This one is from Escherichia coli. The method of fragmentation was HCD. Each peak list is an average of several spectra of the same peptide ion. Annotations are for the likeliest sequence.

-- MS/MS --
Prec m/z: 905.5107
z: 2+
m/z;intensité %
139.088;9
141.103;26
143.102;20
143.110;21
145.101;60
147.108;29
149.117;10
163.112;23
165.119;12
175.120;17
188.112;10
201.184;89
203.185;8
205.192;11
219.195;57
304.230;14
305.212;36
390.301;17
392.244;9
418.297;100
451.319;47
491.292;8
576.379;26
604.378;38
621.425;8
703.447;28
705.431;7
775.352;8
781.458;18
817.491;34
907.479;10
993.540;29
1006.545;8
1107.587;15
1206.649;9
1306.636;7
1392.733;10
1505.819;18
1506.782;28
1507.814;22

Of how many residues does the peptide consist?
The peptide is 10 residues long.

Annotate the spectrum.
305.21: cleaved tag
390.30: a1
418.30: b1
451.32: y1
576.38: a2
604.38: b2
621.43: y3
703.45: b3
781.46: y4
817.49: b4
993.54: y6
1107.59: y7
1206.65: y8
1392.73: y9

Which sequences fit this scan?
(itraq8)-LWVNPDC(cam)GLK(itraq8)
Assignment confidence: very high

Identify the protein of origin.
5-methyltetrahydropteroyltriglutamate--homocysteine methyltransferase (metE, P25665), residues 720 to 729.

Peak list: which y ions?
y1, y3, y4, y6, y7, y8 and y9.

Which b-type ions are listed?
b1, b2, b3 and b4.